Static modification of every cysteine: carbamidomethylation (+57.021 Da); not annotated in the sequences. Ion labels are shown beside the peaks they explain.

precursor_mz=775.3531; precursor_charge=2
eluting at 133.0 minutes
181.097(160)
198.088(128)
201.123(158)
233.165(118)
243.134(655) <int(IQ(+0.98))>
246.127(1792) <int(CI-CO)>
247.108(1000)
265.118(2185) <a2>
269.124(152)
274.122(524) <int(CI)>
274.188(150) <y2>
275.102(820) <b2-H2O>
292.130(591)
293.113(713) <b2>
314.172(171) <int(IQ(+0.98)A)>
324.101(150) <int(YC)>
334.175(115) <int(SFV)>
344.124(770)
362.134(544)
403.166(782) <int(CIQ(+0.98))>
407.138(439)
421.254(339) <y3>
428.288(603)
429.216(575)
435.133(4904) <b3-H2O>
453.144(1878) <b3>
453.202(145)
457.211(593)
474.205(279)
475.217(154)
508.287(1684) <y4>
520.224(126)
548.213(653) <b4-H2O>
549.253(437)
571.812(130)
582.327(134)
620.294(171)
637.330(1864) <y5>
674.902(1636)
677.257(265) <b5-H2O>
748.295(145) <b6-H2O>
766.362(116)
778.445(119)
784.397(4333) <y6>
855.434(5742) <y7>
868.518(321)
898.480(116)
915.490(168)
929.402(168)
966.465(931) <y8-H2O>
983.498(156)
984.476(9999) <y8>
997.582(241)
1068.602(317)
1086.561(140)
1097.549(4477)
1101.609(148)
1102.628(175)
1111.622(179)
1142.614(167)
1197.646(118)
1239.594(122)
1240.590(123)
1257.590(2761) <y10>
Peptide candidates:
- EYCIQ(+0.98)AFESFVR (high)
Mods: deamidation on Q5; Explained intensity: 73%; Backbone bonds with an ion: 9 of 11; From protein: Cullin-associated NEDD8-dissociated protein 1 (CAND1, Q86VP6); Measured neutral mass: 1548.692 Da

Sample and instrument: Derived from Homo sapiens. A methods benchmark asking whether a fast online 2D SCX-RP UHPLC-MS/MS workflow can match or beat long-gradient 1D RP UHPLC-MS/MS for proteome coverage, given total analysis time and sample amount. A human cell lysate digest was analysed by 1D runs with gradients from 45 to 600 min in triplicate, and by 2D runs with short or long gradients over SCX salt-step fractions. Sample details: run type: fraction series; material: cell lysate tryptic digest; method: 2D SCX-RP UHPLC-MS/MS, long gradients; fraction: SCX 20 mM salt step. Protease: trypsin. Fragmented by HCD.